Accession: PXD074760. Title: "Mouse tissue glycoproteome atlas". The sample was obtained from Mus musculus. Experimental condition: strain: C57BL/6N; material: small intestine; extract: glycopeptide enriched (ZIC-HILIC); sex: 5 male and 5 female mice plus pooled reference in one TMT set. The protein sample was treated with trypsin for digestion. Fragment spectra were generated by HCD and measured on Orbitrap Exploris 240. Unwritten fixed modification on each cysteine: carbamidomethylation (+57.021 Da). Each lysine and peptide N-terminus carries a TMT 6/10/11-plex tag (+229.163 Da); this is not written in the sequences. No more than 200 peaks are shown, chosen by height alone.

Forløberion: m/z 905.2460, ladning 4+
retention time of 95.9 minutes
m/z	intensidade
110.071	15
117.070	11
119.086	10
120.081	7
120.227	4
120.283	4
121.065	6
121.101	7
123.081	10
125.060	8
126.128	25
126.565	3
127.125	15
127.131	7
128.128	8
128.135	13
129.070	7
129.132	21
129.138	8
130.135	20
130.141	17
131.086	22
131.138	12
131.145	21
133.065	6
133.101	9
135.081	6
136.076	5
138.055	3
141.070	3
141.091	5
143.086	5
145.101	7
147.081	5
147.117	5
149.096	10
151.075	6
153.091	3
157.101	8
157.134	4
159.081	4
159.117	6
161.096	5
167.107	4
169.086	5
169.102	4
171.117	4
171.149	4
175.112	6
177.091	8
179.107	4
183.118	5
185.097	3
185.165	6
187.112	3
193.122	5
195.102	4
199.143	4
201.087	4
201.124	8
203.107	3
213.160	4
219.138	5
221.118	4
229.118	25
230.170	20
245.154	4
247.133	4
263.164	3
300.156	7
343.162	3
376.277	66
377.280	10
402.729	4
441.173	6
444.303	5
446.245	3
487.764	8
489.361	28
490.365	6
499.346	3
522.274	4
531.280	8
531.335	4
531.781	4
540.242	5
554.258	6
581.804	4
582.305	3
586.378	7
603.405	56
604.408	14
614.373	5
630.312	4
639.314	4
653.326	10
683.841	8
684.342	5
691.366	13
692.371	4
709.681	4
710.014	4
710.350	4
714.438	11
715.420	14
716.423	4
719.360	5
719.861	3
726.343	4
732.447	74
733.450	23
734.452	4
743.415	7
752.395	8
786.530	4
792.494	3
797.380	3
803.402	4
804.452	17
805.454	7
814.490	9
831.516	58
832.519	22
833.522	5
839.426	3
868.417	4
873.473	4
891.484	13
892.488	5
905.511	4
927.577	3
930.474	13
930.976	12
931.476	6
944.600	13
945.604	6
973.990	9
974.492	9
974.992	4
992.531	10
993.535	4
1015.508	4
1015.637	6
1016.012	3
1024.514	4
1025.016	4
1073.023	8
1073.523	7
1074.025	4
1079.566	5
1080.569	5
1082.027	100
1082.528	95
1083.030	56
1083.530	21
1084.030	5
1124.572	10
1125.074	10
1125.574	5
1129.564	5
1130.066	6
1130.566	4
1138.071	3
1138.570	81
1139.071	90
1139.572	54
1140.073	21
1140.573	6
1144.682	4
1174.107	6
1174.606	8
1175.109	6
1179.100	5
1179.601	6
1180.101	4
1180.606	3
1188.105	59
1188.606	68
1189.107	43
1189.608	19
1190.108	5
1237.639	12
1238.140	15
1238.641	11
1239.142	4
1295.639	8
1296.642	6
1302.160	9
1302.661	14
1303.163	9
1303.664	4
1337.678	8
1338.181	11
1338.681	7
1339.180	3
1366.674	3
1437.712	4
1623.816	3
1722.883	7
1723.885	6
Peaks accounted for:
376.277 → y_1
489.361 → y_2
603.405 → y_3
732.447 → y_4
831.516 → y_5
944.600 → y_6
1015.637 → y_7
1144.682 → y_8
444.303 → b_2
531.335 → b_3
691.366 → b_4
804.452 → b_5
891.484 → b_6
992.531 → b_7
1079.566 → b_8
1295.639 → b_10
1366.674 → b_11
1437.712 → b_12
1623.816 → b_14
1722.883 → b_15
930.474 → b_16^2+
973.990 → b_17^2+
1024.514 → b_18^2+
1082.027 → b_19^2+
1138.570 → b_20^2+
1188.105 → b_21^2+
1237.639 → b_22^2+
1302.160 → b_23^2+
1337.678 → b_24^2+
586.378 → y_3-NH3
714.438 → y_4-H2O
715.420 → y_4-NH3
814.490 → y_5-NH3
927.577 → y_6-NH3
873.473 → b_6-H2O
1015.508 → b_18-H2O^2+
1073.023 → b_19-H2O^2+
1129.564 → b_20-H2O^2+
1179.100 → b_21-H2O^2+
1338.681 → a_11
171.149 → int. VV-CO
185.165 → int. LV-CO
199.143 → int. VV
201.087 → int. EA
201.124 → int. LS
213.160 → int. LV
229.118 → int. DL
300.156 → int. VEA
343.162 → int. VEN
441.173 → int. HSTD
110.071 → imm. H
230.170 → tag ion
126.128 → tag reporter
127.125 → tag reporter
127.131 → tag reporter
128.128 → tag reporter
128.135 → tag reporter
129.132 → tag reporter
129.138 → tag reporter
130.135 → tag reporter
130.141 → tag reporter
131.138 → tag reporter
131.145 → tag reporter
377.280 → y_1 isotope
490.365 → y_2 isotope
604.408 → y_3 isotope
692.371 → b_4 isotope
716.423 → y_4-NH3 isotope
733.450 → y_4 isotope
734.452 → y_4 2nd isotope
805.454 → b_5 isotope
832.519 → y_5 isotope
833.522 → y_5 2nd isotope
892.488 → b_6 isotope
930.976 → b_16^2+ isotope
931.476 → b_16^2+ 2nd isotope
945.604 → y_6 isotope
974.492 → b_17^2+ isotope
974.992 → b_17^2+ 2nd isotope
993.535 → b_7 isotope
1016.012 → b_18-H2O^2+ isotope
1025.016 → b_18^2+ isotope
1073.523 → b_19-H2O^2+ isotope
1074.025 → b_19-H2O^2+ 2nd isotope
1080.569 → b_8 isotope
1082.528 → b_19^2+ isotope
1083.030 → b_19^2+ 2nd isotope
1083.530 → b_19^2+ 3rd isotope
1130.066 → b_20-H2O^2+ isotope
1130.566 → b_20-H2O^2+ 2nd isotope
1139.071 → b_20^2+ isotope
1139.572 → b_20^2+ 2nd isotope
1140.073 → b_20^2+ 3rd isotope
1179.601 → b_21-H2O^2+ isotope
1180.101 → b_21-H2O^2+ 2nd isotope
1180.606 → b_21-H2O^2+ 3rd isotope
1188.606 → b_21^2+ isotope
1189.107 → b_21^2+ 2nd isotope
1189.608 → b_21^2+ 3rd isotope
1238.140 → b_22^2+ isotope
1238.641 → b_22^2+ 2nd isotope
1239.142 → b_22^2+ 3rd isotope
1296.642 → b_10 isotope
1302.661 → b_23^2+ isotope
1303.163 → b_23^2+ 2nd isotope
1303.664 → b_23^2+ 3rd isotope
1338.181 → b_24^2+ isotope
1723.885 → b_15 isotope
ID: TLSCLSTSTDAASVVHSTDLVVEAIVENLK (very strong, 99%)
PTMs: only the fixed ones | Theoretical neutral mass: 3616.9275 Da | Bond coverage: 26 of 29 | Taxon: Mus musculus | Precursor neutral mass: 3616.955 Da | Residues the ladder does not order: T1-L2, T9-D10, S13-V14